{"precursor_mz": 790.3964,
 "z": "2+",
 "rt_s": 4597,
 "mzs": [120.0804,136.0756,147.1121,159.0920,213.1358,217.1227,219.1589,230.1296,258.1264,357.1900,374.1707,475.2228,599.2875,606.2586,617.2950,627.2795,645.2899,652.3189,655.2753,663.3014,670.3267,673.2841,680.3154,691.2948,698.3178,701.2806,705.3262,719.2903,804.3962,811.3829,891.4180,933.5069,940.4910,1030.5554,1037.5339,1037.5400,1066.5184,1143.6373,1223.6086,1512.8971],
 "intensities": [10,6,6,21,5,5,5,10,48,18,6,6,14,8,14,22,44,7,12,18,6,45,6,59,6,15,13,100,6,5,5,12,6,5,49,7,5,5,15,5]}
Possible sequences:
- WAVWPFETMVVSK (65%)
- another sequence or form (35%)
Precursor neutral mass: 1578.778 Da
Peak labels: y9 (1037.53), b2 (258.13), imm(W) (159.09), b3 (357.19), y10 (1223.61), int. PFETMV (705.33), imm(F) (120.08), a2 (230.13), int. PFETM (606.26), int. PFE (374.17), y8 (940.49), y1 (147.11)

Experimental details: Enzyme used for proteolysis: trypsin.